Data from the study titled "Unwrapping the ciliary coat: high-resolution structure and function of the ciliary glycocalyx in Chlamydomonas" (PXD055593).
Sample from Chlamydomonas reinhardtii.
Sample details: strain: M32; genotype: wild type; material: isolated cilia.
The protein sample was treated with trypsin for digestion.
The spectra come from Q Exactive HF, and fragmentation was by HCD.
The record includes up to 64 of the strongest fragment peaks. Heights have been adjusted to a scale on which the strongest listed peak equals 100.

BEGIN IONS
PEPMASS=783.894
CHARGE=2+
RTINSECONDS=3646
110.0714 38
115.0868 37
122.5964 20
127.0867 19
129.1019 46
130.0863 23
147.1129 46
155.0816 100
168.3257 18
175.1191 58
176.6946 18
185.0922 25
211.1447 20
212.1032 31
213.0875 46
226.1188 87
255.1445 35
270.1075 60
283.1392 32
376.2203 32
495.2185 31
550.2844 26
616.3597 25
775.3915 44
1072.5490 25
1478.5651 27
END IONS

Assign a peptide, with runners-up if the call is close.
{"PGAGPDPLSPQSSTQK": "99%"}

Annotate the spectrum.
a2 127.0867
y1-18 129.1019
y1-17 130.0863
y1 147.1129
b2 155.0816
int. SP 185.0922
int. PL 211.1447
int. PD 213.0875
b3 226.1188
a4 255.1445
int. GPD 270.1075
b4 283.1392
y3 376.2203
b6 495.2185
y5 550.2844
y7 775.3915
y10 1072.5490

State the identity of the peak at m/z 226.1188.
Ion: b3. m/z: 226.1188. Corresponds to the first 3 residues (PGA), charge 1+.